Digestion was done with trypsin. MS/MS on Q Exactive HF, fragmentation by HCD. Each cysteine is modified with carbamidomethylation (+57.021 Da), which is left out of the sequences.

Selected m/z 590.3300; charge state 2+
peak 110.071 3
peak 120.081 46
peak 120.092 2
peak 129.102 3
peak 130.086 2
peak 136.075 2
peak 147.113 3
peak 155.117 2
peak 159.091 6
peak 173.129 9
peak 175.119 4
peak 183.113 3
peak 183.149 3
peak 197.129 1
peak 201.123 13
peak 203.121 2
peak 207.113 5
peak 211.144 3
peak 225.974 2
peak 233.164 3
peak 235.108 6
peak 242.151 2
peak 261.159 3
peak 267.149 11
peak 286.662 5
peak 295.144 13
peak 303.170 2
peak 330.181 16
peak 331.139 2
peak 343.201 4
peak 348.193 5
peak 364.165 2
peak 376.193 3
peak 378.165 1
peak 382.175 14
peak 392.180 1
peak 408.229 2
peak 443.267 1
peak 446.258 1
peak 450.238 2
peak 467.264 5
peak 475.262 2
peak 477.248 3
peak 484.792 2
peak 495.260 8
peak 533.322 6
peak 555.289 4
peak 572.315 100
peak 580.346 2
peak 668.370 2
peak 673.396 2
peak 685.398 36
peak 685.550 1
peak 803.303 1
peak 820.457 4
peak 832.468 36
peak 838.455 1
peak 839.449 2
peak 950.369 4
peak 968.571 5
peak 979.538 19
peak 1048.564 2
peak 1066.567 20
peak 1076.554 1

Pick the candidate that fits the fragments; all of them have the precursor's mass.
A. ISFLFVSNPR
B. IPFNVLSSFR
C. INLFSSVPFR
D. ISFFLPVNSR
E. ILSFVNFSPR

D

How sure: confident
Fragment annotation:
120.08,F immonium
173.13,a2
175.12,y1
183.11,b2-H2O
183.15,int LP-CO
197.13,int PV
201.12,b2
207.11,int SF-CO
211.14,int LP
233.16,int FL-CO
235.11,int SF
261.16,int FL
267.15,int FF-CO
286.66,y5^2
295.14,int FF
330.18,b3-H2O
343.20,y6^2
348.19,b3
364.17,int SFF-H2O
376.19,y3
382.18,int SFF
408.23,y7-NH3^2
467.26,a4
475.26,y4
477.25,b4-H2O
495.26,b4
555.29,y5-NH3
572.32,y5
668.37,y6-NH3
685.40,y6
832.47,y7
979.54,y8
1048.56,y9-H2O
1066.57,y9